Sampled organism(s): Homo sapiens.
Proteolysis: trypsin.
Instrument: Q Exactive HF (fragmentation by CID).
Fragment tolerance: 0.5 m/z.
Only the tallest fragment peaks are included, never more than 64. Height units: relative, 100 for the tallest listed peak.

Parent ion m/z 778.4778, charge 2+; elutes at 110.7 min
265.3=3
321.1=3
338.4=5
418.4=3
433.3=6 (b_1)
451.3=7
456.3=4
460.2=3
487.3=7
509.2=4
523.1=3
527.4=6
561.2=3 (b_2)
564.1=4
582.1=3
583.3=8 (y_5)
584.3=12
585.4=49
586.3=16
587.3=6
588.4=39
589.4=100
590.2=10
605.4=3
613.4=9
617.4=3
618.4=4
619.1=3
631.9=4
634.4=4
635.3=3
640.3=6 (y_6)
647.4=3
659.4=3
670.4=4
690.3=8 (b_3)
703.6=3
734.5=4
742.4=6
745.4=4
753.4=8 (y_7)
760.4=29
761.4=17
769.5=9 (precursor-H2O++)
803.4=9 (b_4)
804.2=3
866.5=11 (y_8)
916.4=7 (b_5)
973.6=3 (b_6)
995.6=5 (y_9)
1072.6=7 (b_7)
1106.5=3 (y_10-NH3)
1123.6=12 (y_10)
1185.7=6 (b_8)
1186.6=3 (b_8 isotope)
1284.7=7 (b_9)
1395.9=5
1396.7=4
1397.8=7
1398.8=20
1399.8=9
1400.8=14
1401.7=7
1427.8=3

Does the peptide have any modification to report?
Yes, the peptide bears a TMTpro tag on the N-terminus.

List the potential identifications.
- (tmtpro)-QQEILGVLVPR - 0.99

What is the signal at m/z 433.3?
The ion at m/z 433.3 is b_1, corresponding to the first residue (Q), charge 1+.

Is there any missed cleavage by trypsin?
There are none.

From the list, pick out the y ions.
y5, y6, y7, y8, y9 and y10.

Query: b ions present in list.
b1, b2, b3, b4, b5, b6, b7, b8 and b9.